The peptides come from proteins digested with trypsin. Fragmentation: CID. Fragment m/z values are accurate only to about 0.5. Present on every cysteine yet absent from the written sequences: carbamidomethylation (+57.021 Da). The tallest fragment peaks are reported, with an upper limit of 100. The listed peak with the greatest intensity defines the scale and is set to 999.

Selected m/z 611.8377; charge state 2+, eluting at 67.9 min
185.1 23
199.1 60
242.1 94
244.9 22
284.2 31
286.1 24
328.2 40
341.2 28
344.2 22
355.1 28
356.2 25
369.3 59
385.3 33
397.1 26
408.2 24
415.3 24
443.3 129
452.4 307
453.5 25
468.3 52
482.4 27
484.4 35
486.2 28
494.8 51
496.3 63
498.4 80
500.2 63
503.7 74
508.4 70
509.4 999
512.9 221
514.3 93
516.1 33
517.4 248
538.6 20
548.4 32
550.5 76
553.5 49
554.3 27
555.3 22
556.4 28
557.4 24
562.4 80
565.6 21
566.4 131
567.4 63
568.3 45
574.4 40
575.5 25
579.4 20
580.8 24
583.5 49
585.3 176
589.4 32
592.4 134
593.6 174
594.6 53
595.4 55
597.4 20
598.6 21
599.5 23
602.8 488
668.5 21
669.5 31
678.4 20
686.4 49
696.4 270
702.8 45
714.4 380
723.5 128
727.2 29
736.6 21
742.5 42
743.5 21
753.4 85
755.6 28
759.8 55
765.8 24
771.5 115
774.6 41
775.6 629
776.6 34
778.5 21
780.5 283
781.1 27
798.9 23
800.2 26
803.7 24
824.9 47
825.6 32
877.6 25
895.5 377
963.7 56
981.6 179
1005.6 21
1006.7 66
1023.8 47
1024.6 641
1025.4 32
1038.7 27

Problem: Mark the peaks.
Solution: 185.1 y_1 | 242.1 y_2 | 452.4 y_4 | 509.4 y_5 | 723.5 y_7 | 780.5 y_8 | 895.5 y_9 | 1024.6 y_10 | 512.9 y_10 2+ | 562.4 y_11 2+ | 199.1 b_2 | 328.2 b_3 | 443.3 b_4 | 714.4 b_7 | 771.5 b_8 | 981.6 b_10 | 1038.7 b_11 | 592.4 y_6-H2O | 877.6 y_9-H2O | 595.4 b_6-H2O | 696.4 b_7-H2O | 753.4 b_8-H2O | 415.3 a_4 | 602.8 prec-H2O 2+ | 453.5 y_4 iso1

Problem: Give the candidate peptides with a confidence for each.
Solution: VVEDGLTGPIGR(+10) (near certain)

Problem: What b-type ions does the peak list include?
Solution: b2, b3, b4, b7, b8, b10 and b11.

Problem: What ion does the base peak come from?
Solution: Peak m/z 509.4 -> y_5: the last 5 residues (GPIGR), charge 1+.

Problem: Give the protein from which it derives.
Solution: Aspartate--tRNA ligase (aspS, A6QHH2), residues 361 to 372.